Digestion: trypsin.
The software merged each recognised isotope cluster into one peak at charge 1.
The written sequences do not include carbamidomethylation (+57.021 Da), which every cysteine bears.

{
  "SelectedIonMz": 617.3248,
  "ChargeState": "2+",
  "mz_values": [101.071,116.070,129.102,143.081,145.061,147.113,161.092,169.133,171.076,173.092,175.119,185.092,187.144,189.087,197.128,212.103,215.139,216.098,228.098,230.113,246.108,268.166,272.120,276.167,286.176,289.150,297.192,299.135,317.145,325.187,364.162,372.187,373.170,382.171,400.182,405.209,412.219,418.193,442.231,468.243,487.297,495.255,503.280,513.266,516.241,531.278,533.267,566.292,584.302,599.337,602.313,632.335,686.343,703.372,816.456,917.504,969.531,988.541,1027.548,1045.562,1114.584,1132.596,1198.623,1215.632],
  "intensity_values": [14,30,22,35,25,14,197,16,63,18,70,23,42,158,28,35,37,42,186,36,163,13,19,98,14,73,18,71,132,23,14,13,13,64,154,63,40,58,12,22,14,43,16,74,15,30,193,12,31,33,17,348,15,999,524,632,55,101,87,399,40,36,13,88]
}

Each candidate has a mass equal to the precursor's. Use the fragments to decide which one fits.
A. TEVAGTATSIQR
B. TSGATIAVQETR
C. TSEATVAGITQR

TSGATIAVQETR, option B.

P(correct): 99%
Peaks accounted for:
immonium Q	101.07
internal SG	145.06
a2	161.09
b2-H2O	171.08
internal AT	173.09
y1	175.12
internal TI-CO	187.14
b2	189.09
internal TI-H2O	197.13
internal GAT-H2O	212.10
internal TI	215.14
internal SGA	216.10
b3-H2O	228.10
internal GAT	230.11
b3	246.11
internal ATI-H2O	268.17
y2	276.17
internal ATI	286.18
a4	289.15
b4-H2O	299.14
b4	317.15
b5-H2O	400.18
y3	405.21
b5	418.19
a6	503.28
b6-H2O	513.27
y4-NH3	516.24
b6	531.28
y4	533.27
b7-H2O	584.30
b7	602.31
y5	632.34
y6-NH3	686.34
y6	703.37
y7	816.46
y8	917.50
y9	988.54
y10-H2O	1027.55
y10	1045.56
y11-H2O	1114.58
y11	1132.60